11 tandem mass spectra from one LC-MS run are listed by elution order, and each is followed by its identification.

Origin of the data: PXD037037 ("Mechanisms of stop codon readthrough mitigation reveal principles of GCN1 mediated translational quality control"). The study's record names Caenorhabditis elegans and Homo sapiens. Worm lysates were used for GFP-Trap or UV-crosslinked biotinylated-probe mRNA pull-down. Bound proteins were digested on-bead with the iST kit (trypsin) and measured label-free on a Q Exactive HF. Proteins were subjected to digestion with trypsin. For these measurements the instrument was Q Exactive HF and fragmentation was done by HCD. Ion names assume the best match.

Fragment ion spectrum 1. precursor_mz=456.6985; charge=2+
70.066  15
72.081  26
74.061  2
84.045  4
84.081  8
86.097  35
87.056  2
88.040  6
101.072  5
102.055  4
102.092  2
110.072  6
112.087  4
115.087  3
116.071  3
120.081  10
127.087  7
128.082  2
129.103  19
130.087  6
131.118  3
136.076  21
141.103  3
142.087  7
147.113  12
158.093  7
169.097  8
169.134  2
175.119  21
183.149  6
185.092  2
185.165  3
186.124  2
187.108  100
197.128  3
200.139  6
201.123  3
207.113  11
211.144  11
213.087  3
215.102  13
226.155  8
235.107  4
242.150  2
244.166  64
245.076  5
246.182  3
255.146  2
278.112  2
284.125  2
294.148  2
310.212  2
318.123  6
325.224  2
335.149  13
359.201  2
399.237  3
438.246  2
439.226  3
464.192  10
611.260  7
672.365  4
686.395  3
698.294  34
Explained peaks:
* 175.119 = y1+
* 335.149 = y2+
* 464.192 = y3+
* 611.260 = y4+
* 698.294 = y5+
* 215.102 = b2+
* 158.093 = y1-NH3+
* 318.123 = y2-NH3+
* 284.125 = b3-H2O+
* 88.040 = a1+
* 187.108 = a2+
* 207.113 = internal-SF-CO
* 235.107 = internal-SF
* 72.081 = Imm-V
* 84.045 = Imm-E-H2O
* 102.055 = Imm-E
* 112.087 = Imm-R-NH3
* 120.081 = Imm-F
Best hit: DVSFEC[Carbamidomethyl]R [high]

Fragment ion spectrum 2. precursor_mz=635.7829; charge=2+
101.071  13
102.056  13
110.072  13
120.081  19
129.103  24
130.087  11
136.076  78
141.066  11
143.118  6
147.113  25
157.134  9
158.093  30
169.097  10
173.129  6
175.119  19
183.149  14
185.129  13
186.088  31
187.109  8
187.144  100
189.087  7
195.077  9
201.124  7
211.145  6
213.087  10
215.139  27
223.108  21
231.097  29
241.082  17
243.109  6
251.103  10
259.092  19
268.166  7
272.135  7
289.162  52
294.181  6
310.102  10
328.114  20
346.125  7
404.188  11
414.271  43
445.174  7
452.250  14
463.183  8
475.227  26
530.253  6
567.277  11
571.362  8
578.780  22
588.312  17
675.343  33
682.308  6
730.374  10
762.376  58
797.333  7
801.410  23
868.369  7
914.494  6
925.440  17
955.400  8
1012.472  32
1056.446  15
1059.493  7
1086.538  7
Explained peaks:
* 175.119 = y1+
* 289.162 = y2+
* 404.188 = y3+
* 475.227 = y4+
* 588.312 = y5+
* 675.343 = y6+
* 762.376 = y7+
* 925.440 = y8+
* 1012.472 = y9+
* 259.092 = b2+
* 346.125 = b3+
* 158.093 = y1-NH3+
* 272.135 = y2-NH3+
* 241.082 = b2-H2O+
* 328.114 = b3-H2O+
* 102.056 = a1+
* 231.097 = a2+
* 157.134 = internal-LA-CO
* 173.129 = internal-SL-CO
* 185.129 = internal-LA
* 201.124 = internal-SL
* 223.108 = internal-SY-CO
* 251.103 = internal-SY
* 136.076 = Imm-Y
Best hit: EESYSSLADNR [high]

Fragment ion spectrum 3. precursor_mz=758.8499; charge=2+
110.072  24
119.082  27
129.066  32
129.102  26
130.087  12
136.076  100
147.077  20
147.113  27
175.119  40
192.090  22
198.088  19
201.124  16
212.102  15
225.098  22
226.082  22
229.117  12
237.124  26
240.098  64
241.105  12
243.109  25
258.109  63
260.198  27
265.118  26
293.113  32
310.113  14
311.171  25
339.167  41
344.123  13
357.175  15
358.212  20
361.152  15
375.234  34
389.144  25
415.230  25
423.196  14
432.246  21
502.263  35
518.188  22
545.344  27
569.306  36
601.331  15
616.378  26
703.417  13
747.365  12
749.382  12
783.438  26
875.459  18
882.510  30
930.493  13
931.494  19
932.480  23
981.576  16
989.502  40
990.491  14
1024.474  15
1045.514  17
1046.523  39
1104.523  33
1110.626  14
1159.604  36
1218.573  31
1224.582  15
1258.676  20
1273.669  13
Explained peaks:
* 175.119 = y1+
* 747.365 = y6+
* 1024.474 = y8+
* 1224.582 = y10+
* 293.113 = b2+
* 265.118 = a2+
* 136.076 = Imm-Y
Best hit: YESLNYEISENR [fairly high]
Probably mixed in: EQVLDTEVVSGPNK (2+), giving y1+ 147.113, b2+ 258.109, b3+ 357.175, y3+ 358.212, y4+ 415.230, y5+ 502.263, y6+ 601.331, y9+ 930.493, y10+ 1045.514

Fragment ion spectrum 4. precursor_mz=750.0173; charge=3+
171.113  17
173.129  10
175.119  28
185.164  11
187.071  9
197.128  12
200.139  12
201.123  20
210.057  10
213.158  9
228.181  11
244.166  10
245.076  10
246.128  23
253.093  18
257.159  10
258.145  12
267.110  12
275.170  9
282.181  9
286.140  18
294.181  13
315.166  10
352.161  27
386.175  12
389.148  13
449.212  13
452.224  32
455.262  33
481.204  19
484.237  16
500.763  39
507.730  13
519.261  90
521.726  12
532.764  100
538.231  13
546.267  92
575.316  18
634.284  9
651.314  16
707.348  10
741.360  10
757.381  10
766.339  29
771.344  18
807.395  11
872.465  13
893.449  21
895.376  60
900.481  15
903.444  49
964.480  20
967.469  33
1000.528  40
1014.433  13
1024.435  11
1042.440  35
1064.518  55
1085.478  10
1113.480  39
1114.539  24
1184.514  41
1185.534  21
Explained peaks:
* 275.170 = y2+
* 519.261 = y4+
* 634.284 = y5+
* 771.344 = y6+
* 386.175 = y6++
* 967.469 = y8+
* 484.237 = y8++
* 1064.518 = y9+
* 532.764 = y9++
* 352.161 = b3+
* 481.204 = b4+
* 538.231 = b5+
* 651.314 = b6+
* 766.339 = b7+
* 895.376 = b8+
* 1042.440 = b9+
* 521.726 = b9++
* 1113.480 = b10+
* 1184.514 = b11+
* 257.159 = y2-H2O+
* 258.145 = y2-NH3+
* 455.262 = y4-CH4SO+
* 707.348 = y6-CH4SO+
* 500.763 = y9-CH4SO++
* 1024.435 = b9-H2O+
* 171.113 = internal-GL
* 187.071 = internal-EG
* 197.128 = internal-PV
* 245.076 = internal-DE
* 253.093 = internal-DH
* 267.110 = internal-HE
* 286.140 = internal-GLD
* 294.181 = internal-PPV
* 449.212 = internal-PVHD
* 546.267 = internal-PPVHD
Best hit: VDHEGLDEFAAPPVHDPM[Oxidation]QK [high]

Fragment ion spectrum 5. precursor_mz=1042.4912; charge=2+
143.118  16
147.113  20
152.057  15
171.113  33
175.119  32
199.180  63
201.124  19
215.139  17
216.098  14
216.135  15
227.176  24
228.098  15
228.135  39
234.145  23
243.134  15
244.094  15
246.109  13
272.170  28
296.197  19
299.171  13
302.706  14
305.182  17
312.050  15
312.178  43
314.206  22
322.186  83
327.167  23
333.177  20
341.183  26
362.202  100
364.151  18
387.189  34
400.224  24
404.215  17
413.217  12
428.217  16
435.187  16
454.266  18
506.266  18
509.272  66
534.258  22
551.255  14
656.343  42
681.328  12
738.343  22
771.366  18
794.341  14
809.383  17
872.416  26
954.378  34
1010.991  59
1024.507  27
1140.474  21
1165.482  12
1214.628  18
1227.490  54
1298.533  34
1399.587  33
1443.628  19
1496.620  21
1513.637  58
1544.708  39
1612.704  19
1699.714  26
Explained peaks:
* 175.119 = y1+
* 322.186 = y2+
* 551.255 = y4+
* 794.341 = y6+
* 954.378 = y7+
* 1140.474 = y9+
* 1227.490 = y10+
* 1298.533 = y11+
* 1399.587 = y12+
* 1513.637 = y13+
* 1612.704 = y14+
* 1699.714 = y15+
* 227.176 = b2+
* 314.206 = b3+
* 1496.620 = y13-NH3+
* 296.197 = b3-H2O+
* 454.266 = b5-H2O+
* 199.180 = a2+
* 228.098 = internal-SAS-H2O
* 246.109 = internal-SAS
Best hit: IISASVNTASSVC[Carbamidomethyl]NENDFR [high]

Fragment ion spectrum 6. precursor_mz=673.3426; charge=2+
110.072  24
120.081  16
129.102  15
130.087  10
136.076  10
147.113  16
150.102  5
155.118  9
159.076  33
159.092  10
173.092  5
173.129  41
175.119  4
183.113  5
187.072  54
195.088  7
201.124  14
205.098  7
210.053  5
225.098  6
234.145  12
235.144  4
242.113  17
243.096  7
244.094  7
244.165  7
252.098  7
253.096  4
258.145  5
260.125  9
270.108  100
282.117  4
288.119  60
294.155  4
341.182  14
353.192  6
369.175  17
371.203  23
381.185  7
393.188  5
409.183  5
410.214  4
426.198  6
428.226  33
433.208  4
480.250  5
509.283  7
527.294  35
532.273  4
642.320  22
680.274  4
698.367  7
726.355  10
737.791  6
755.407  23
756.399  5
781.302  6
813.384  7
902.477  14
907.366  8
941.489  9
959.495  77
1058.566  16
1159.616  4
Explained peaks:
* 147.113 = y1+
* 234.145 = y2+
* 371.203 = y3+
* 428.226 = y4+
* 527.294 = y5+
* 642.320 = y6+
* 755.407 = y7+
* 902.477 = y8+
* 959.495 = y9+
* 480.250 = y9++
* 1058.566 = y10+
* 1159.616 = y11+
* 187.072 = b2+
* 288.119 = b3+
* 129.102 = y1-H2O+
* 130.087 = y1-NH3+
* 353.192 = y3-H2O+
* 410.214 = y4-H2O+
* 509.283 = y5-H2O+
* 941.489 = y9-H2O+
* 270.108 = b3-H2O+
* 369.175 = b4-H2O+
* 426.198 = b5-H2O+
* 159.076 = a2+
* 260.125 = a3+
* 173.092 = internal-AT
* 173.129 = internal-TV-CO
* 183.113 = internal-TV-H2O
* 195.088 = internal-GH
* 201.124 = internal-TV
* 205.098 = internal-GF
* 225.098 = internal-HS
* 258.145 = internal-TVG
* 294.155 = internal-VGH
* 409.183 = internal-DVGH
* 433.208 = internal-GFLD
* 110.072 = Imm-H
* 120.081 = Imm-F
Best hit: DATVGFLDVGHSK [high]

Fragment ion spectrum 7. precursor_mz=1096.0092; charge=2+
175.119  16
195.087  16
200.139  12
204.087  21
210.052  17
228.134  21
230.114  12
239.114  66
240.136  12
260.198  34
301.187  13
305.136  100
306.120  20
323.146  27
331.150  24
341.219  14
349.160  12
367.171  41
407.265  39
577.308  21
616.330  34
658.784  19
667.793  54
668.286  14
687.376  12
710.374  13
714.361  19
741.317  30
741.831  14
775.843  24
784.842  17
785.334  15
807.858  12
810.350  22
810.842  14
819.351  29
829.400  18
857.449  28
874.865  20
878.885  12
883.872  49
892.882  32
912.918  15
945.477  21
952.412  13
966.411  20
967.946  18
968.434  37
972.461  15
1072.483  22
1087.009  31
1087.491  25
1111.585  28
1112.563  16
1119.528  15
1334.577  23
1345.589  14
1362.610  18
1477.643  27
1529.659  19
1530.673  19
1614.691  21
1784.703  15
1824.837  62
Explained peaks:
* 260.198 = y2+
* 407.265 = y3+
* 710.374 = y6+
* 857.449 = y7+
* 972.461 = y8+
* 1119.528 = y9+
* 1362.610 = y11+
* 1477.643 = y12+
* 1614.691 = y13+
* 807.858 = y13++
* 1824.837 = y15+
* 912.918 = y15++
* 239.114 = b2+
* 367.171 = b3+
* 577.308 = b5+
* 714.361 = b6+
* 829.400 = b7+
* 1072.483 = b9+
* 1334.577 = b11+
* 667.793 = b11++
* 741.317 = b12++
* 784.842 = b13++
* 892.882 = b15++
* 966.411 = b16++
* 1345.589 = y11-NH3+
* 967.946 = y16-H2O++
* 968.434 = y16-NH3++
* 349.160 = b3-H2O+
* 658.784 = b11-H2O++
* 775.843 = b13-H2O++
* 819.351 = b14-H2O++
* 883.872 = b15-H2O++
* 1087.009 = precursor-H2O++
* 1087.491 = precursor-NH3++
* 230.114 = internal-TQ
Best hit: HTQPLHDQDFDFSSEFIK [high]

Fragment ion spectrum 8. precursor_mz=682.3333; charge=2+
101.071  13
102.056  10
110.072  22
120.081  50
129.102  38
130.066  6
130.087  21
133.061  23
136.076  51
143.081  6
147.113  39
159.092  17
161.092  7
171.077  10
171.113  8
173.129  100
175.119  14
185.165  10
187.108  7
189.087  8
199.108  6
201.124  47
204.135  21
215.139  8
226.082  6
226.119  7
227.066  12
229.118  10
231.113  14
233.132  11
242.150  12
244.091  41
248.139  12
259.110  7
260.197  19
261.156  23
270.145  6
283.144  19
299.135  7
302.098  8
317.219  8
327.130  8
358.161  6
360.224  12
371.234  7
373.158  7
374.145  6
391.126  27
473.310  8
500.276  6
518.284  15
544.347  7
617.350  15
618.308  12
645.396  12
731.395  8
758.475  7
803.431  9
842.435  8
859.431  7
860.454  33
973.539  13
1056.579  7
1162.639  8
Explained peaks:
* 147.113 = y1+
* 260.197 = y2+
* 518.284 = y4+
* 617.350 = y5+
* 803.431 = y6+
* 860.454 = y7+
* 973.539 = y8+
* 244.091 = b2+
* 391.126 = b3+
* 129.102 = y1-H2O+
* 130.087 = y1-NH3+
* 371.234 = y3-H2O+
* 500.276 = y4-H2O+
* 842.435 = y7-H2O+
* 1056.579 = y9-CH4SO+
* 226.082 = b2-H2O+
* 227.066 = b2-NH3+
* 327.130 = b3-CH4SO+
* 358.161 = internal-VEE
* 101.071 = Imm-Q
* 102.056 = Imm-E
* 159.092 = Imm-W
Best hit: DQM[Oxidation]IGWVEELK [high]

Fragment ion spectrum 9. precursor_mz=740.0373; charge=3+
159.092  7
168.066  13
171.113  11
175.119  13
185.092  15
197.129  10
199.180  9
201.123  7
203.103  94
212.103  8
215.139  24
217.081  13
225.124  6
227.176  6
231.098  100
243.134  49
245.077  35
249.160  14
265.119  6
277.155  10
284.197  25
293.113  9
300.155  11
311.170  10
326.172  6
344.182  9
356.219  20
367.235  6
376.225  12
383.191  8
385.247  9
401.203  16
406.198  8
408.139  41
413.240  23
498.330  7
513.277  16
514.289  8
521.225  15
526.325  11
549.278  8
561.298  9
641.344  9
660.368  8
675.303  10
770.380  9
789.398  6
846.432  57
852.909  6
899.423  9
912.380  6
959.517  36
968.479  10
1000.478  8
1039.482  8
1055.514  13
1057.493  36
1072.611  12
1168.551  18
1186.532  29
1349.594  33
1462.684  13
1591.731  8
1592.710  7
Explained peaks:
* 513.277 = y4+
* 641.344 = y5+
* 770.380 = y6+
* 899.423 = y7+
* 1000.478 = y8+
* 1057.493 = y9+
* 1186.532 = y10+
* 1349.594 = y11+
* 675.303 = y11++
* 1462.684 = y12+
* 1591.731 = y13+
* 852.909 = y14++
* 231.098 = b2+
* 344.182 = b3+
* 401.203 = b4+
* 514.289 = b5+
* 1039.482 = y9-H2O+
* 326.172 = b3-H2O+
* 383.191 = b4-H2O+
* 203.103 = a2+
* 171.113 = internal-LG
* 199.180 = internal-II-CO
* 215.139 = internal-EL-CO
* 225.124 = internal-EL-H2O
* 227.176 = internal-II
* 243.134 = internal-EL
* 249.160 = internal-LY-CO
* 265.119 = internal-YE-CO
* 277.155 = internal-LY
* 284.197 = internal-LGI
* 293.113 = internal-YE
* 300.155 = internal-ELG
* 356.219 = internal-IIE
* 406.198 = internal-ELY
* 413.240 = internal-ELGI
Best hit: TELGIIELYEGTEEQHTQK [high]

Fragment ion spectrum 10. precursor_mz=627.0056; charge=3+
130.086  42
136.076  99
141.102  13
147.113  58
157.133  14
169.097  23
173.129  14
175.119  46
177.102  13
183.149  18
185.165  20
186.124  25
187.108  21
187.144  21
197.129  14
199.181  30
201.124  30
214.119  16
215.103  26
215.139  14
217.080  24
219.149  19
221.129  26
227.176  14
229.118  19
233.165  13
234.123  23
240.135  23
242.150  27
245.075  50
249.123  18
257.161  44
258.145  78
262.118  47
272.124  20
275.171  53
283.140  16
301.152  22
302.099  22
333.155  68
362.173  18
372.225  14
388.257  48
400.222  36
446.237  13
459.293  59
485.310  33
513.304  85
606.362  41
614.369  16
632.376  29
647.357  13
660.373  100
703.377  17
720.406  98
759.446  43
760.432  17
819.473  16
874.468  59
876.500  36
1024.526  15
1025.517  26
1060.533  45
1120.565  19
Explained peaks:
* 147.113 = y1+
* 275.171 = y2+
* 388.257 = y3+
* 459.293 = y4+
* 606.362 = y5+
* 720.406 = y6+
* 819.473 = y7+
* 876.500 = y8+
* 1120.565 = y10+
* 186.124 = b2+
* 301.152 = b3+
* 400.222 = b4+
* 513.304 = b5+
* 660.373 = b6+
* 759.446 = b7+
* 874.468 = b8+
* 1060.533 = b10+
* 130.086 = y1-NH3+
* 257.161 = y2-H2O+
* 258.145 = y2-NH3+
* 703.377 = y6-NH3+
* 169.097 = b2-NH3+
* 283.140 = b3-H2O+
* 372.225 = a4+
* 485.310 = a5+
* 632.376 = a6+
* 187.108 = internal-DV-CO
* 214.119 = internal-VN
* 215.103 = internal-DV
* 217.080 = internal-DE-CO
* 234.123 = internal-NF-CO
* 242.150 = internal-IQ
* 245.075 = internal-DE
* 262.118 = internal-NF
* 272.124 = internal-GDV
* 302.099 = internal-DEG
* 333.155 = internal-NFA
* 362.173 = internal-FVD
* 446.237 = internal-NFAI
Best hit: KGDVIFVDEGVNFAIQK [high]

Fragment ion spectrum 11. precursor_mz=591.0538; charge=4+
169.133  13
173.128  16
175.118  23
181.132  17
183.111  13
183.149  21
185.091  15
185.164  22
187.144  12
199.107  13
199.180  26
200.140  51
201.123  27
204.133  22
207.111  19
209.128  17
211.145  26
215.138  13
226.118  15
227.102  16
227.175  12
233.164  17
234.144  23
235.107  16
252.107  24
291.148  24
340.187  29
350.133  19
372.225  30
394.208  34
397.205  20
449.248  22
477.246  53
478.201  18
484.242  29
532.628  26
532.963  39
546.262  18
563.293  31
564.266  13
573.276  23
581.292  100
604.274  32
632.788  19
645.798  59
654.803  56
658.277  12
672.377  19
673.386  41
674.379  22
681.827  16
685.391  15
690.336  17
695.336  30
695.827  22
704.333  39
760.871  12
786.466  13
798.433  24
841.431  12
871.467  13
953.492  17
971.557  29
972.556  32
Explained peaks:
* 234.144 = y2+
* 397.205 = y3+
* 199.107 = y3++
* 484.242 = y4+
* 581.292 = y5+
* 291.148 = y5++
* 841.431 = y7+
* 235.107 = b2+
* 350.133 = b3+
* 604.274 = b11++
* 654.803 = b12++
* 704.333 = b13++
* 760.871 = b14++
* 564.266 = y5-NH3+
* 645.798 = b12-H2O++
* 695.336 = b13-H2O++
* 695.827 = b13-NH3++
* 207.111 = a2+
Best hit: YADLLHNAGHDTVLFIPSYSK [high]